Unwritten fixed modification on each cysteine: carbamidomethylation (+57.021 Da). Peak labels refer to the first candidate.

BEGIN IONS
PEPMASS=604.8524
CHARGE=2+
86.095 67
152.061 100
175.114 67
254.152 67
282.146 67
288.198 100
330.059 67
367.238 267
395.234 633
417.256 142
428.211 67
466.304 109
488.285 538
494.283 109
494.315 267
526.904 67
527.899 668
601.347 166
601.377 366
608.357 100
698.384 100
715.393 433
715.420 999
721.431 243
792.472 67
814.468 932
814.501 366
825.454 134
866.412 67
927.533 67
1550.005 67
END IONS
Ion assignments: 288.198 [y2 +LR], 417.256 [y3 +E], 488.285 [y4 +A], 601.377 [y5 +L], 715.420 [y6 +N], 814.468 [y7 +V], 282.146 [b3 +(pyro)-QGI], 395.234 [b4 +I], 608.357 [b6 +VN], 721.431 [b7 +L], 792.472 [b8 +A], 698.384 [y6-17], 254.152 [a3], 367.238 [a4], 86.095 [Imm-L/I]
Plausible peptides: {"(pyro)-QGIIVNLAELR": "firm, 99%"}
Monoisotopic mass: 1207.6925 Da
Bond coverage: 7 of 10
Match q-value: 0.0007
From protein: Probable L,D-transpeptidase YnhG (ynhG, P76193)
Location: 96-106
Measured neutral mass: 1207.690 Da

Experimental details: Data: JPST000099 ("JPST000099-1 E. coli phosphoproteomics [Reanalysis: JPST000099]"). Taxonomy: Escherichia coli. Sample details: extract: phosphopeptide enrichment. Protease used: trypsin. For these measurements the instrument was TripleTOF 5600.